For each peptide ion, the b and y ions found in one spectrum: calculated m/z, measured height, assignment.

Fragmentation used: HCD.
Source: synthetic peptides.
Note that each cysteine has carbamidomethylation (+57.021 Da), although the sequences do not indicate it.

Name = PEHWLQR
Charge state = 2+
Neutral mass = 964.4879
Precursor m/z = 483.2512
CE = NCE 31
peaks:
1. 175.119|24 <y(1)>
2. 227.103|24 <b(2)>
3. 303.178|12 <y(2)>
4. 364.162|18 <b(3)>
5. 370.204|100 <y(5)++>
6. 416.262|22 <y(3)>
7. 434.725|7 <y(6)++>
8. 550.241|8 <b(4)>
9. 602.341|64 <y(4)>
10. 739.400|65 <y(5)>
11. 868.442|11 <y(6)>
END

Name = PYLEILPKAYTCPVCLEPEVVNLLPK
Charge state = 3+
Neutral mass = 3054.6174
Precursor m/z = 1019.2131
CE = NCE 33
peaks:
1. 147.113|11 <y(1)>
2. 244.166|63 <y(2)>
3. 261.123|94 <b(2)>
4. 357.250|8 <y(3)>
5. 374.207|49 <b(3)>
6. 470.334|7 <y(4)>
7. 503.250|100 <b(4)>
8. 504.808|12 <y(9)++>
9. 584.377|17 <y(5)>
10. 616.334|65 <b(5)>
11. 683.445|12 <y(6)>
12. 729.418|42 <b(6)>
13. 782.513|7 <y(7)>
14. 823.437|3 <b(14)++>
15. 826.471|8 <b(7)>
16. 903.452|4 <b(15)++>
17. 911.556|5 <y(8)>
18. 1008.609|67 <y(9)>
19. 1025.603|5 <b(9)>
20. 1137.651|17 <y(10)>
21. 1188.666|5 <b(10)>
22. 1220.653|4 <y(21)++>
23. 1250.735|9 <y(11)>
24. 1289.714|4 <b(11)>
25. 1410.766|10 <y(12)>
26. 1449.745|9 <b(12)>
27. 1606.887|6 <y(14)>
END

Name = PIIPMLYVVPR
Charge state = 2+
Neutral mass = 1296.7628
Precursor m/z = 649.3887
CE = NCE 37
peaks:
1. 175.119|4 <y(1)>
2. 211.144|80 <b(2)>
3. 272.172|10 <y(2)>
4. 324.228|4 <b(3)>
5. 371.240|3 <y(3)>
6. 470.309|5 <y(4)>
7. 487.778|1 <y(8)++>
8. 552.321|1 <b(5)>
9. 633.372|11 <y(5)>
10. 746.456|12 <y(6)>
11. 877.496|9 <y(7)>
12. 974.549|100 <y(8)>
13. 1087.633|14 <y(9)>
14. 1200.717|3 <y(10)>
END

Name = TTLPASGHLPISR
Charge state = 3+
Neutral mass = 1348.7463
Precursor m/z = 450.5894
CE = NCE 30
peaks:
1. 203.103|19 <b(2)>
2. 236.648|6 <y(4)++>
3. 262.151|2 <y(2)>
4. 361.719|5 <y(6)++>
5. 375.235|2 <y(3)>
6. 390.230|3 <y(7)++>
7. 433.746|19 <y(8)++>
8. 469.264|18 <y(9)++>
9. 472.288|55 <y(4)>
10. 517.791|100 <y(10)++>
11. 574.333|15 <y(11)++>
12. 585.372|19 <y(5)>
13. 722.431|8 <y(6)>
14. 779.452|9 <y(7)>
15. 866.484|20 <y(8)>
16. 937.521|12 <y(9)>
17. 1034.574|5 <y(10)>
END

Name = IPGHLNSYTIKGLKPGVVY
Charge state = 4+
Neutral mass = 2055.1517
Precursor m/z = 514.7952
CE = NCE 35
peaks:
1. 182.081|100 <y(1)>
2. 211.144|4 <b(2)>
3. 281.150|26 <y(2)>
4. 360.195|2 <b(7)++>
5. 405.224|25 <b(4)>
6. 480.797|14 <y(9)++>
7. 492.251|2 <b(9)++>
8. 513.624|3 <y(14)+++>
9. 534.292|32 <y(5)>
10. 587.863|2 <y(11)++>
11. 597.005|18 <y(16)+++>
12. 616.012|11 <y(17)+++>
13. 632.352|5 <b(6)>
14. 641.351|11 <b(12)++>
15. 648.363|62 <y(18)+++>
16. 662.387|11 <y(6)>
17. 697.893|4 <b(13)++>
18. 712.911|3 <y(13)++>
19. 719.383|3 <b(7)>
20. 761.941|3 <b(14)++>
21. 769.932|13 <y(14)++>
22. 775.471|4 <y(7)>
23. 826.475|12 <y(15)++>
24. 832.493|56 <y(8)>
25. 895.004|3 <y(16)++>
26. 923.515|6 <y(17)++>
27. 960.588|22 <y(9)>
28. 983.495|15 <b(9)>
29. 1073.672|5 <y(10)>
30. 1096.579|2 <b(10)>
31. 1174.719|3 <y(11)>
32. 1281.695|2 <b(12)>
END

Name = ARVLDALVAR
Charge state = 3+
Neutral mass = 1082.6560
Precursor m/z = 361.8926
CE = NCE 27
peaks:
1. 173.116|4 <y(3)++>
2. 175.119|19 <y(1)>
3. 220.653|1 <b(4)++>
4. 228.146|4 <b(2)>
5. 229.658|3 <y(4)++>
6. 246.156|36 <y(2)>
7. 265.176|1 <y(5)++>
8. 278.166|1 <b(5)++>
9. 313.685|1 <b(6)++>
10. 327.214|7 <b(3)>
11. 345.224|100 <y(3)>
12. 370.227|1 <b(7)++>
13. 440.298|7 <b(4)>
14. 458.309|22 <y(4)>
15. 506.817|1 <y(9)++>
16. 529.346|7 <y(5)>
17. 555.325|58 <b(5)>
18. 626.362|65 <b(6)>
19. 644.373|4 <y(6)>
20. 739.446|12 <b(7)>
END

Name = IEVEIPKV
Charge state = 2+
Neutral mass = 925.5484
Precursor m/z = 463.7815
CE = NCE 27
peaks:
1. 118.086|1 <y(1)>
2. 243.134|87 <b(2)>
3. 246.181|4 <y(2)>
4. 342.202|9 <b(3)>
5. 342.718|6 <y(6)++>
6. 343.234|90 <y(3)>
7. 405.242|1 <b(7)++>
8. 407.239|1 <y(7)++>
9. 456.318|16 <y(4)>
10. 471.245|11 <b(4)>
11. 584.329|3 <b(5)>
12. 585.361|25 <y(5)>
13. 681.382|1 <b(6)>
14. 684.429|100 <y(6)>
15. 813.472|46 <y(7)>
END

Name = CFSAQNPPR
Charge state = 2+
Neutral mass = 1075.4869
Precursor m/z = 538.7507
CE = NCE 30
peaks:
1. 175.119|9 <y(1)>
2. 272.172|7 <y(2)>
3. 308.106|19 <b(2)>
4. 369.224|42 <y(3)>
5. 395.138|14 <b(3)>
6. 458.735|1 <y(8)++>
7. 466.175|2 <b(4)>
8. 483.267|19 <y(4)>
9. 611.326|19 <y(5)>
10. 682.363|24 <y(6)>
11. 708.277|1 <b(6)>
12. 769.395|100 <y(7)>
13. 916.464|9 <y(8)>
END

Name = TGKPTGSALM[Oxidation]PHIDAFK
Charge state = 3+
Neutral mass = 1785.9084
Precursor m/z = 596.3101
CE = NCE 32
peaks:
1. 147.113|56 <y(1)>
2. 159.076|12 <b(2)>
3. 183.113|6 <y(3)++>
4. 287.171|27 <b(3)>
5. 294.181|12 <y(2)>
6. 315.166|7 <b(7)++>
7. 365.218|23 <y(3)>
8. 480.245|19 <y(4)>
9. 487.742|8 <y(8)++>
10. 593.329|14 <y(5)>
11. 597.800|7 <b(12)++>
12. 623.318|7 <y(11)++>
13. 651.829|10 <y(12)++>
14. 654.342|9 <b(13)++>
15. 700.362|23 <b(8)>
16. 702.353|25 <y(13)++>
17. 730.388|16 <y(6)>
18. 747.375|20 <b(15)++>
19. 750.879|85 <y(14)++>
20. 813.446|19 <b(9)>
21. 827.441|100 <y(7)>
22. 960.482|5 <b(10)>
23. 974.476|14 <y(8)>
24. 1087.560|11 <y(9)>
25. 1158.598|8 <y(10)>
26. 1302.651|12 <y(12)>
27. 1403.699|11 <y(13)>
END

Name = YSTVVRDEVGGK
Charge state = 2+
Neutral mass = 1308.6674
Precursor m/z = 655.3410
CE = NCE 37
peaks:
1. 147.113|50 <y(1)>
2. 204.134|58 <y(2)>
3. 251.103|22 <b(2)>
4. 261.156|100 <y(3)>
5. 352.150|6 <b(3)>
6. 360.224|31 <y(4)>
7. 430.235|2 <y(8)++>
8. 451.219|4 <b(4)>
9. 479.769|8 <y(9)++>
10. 489.267|11 <y(5)>
11. 530.293|22 <y(10)++>
12. 550.287|2 <b(5)>
13. 573.809|29 <y(11)++>
14. 582.288|4 <b(11)++>
15. 604.294|10 <y(6)>
16. 706.388|7 <b(6)>
17. 760.395|23 <y(7)>
18. 821.415|28 <b(7)>
19. 859.463|54 <y(8)>
20. 950.458|91 <b(8)>
21. 958.532|43 <y(9)>
22. 1049.526|19 <b(9)>
23. 1059.579|60 <y(10)>
24. 1106.548|23 <b(10)>
25. 1146.611|70 <y(11)>
26. 1163.569|19 <b(11)>
END

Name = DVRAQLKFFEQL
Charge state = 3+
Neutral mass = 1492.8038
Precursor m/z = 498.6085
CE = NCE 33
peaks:
1. 132.102|100 <y(1)>
2. 186.106|2 <b(3)++>
3. 215.103|9 <b(2)>
4. 221.624|1 <b(4)++>
5. 260.160|5 <y(2)>
6. 285.653|6 <b(5)++>
7. 342.195|2 <b(6)++>
8. 371.204|17 <b(3)>
9. 442.241|9 <b(4)>
10. 462.763|4 <y(7)++>
11. 479.777|51 <b(8)++>
12. 526.792|3 <y(8)++>
13. 553.311|70 <b(9)++>
14. 570.299|40 <b(5)>
15. 617.833|33 <b(10)++>
16. 640.362|1 <y(10)++>
17. 681.862|14 <b(11)++>
18. 683.383|67 <b(6)>
19. 811.478|22 <b(7)>
20. 924.519|1 <y(7)>
21. 958.547|7 <b(8)>
22. 1052.578|1 <y(8)>
23. 1105.615|1 <b(9)>
END

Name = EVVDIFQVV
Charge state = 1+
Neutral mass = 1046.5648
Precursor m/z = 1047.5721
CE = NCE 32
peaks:
1. 229.118|50 <b(2)>
2. 328.187|30 <b(3)>
3. 443.214|100 <b(4)>
4. 556.298|38 <b(5)>
5. 703.366|20 <b(6)>
END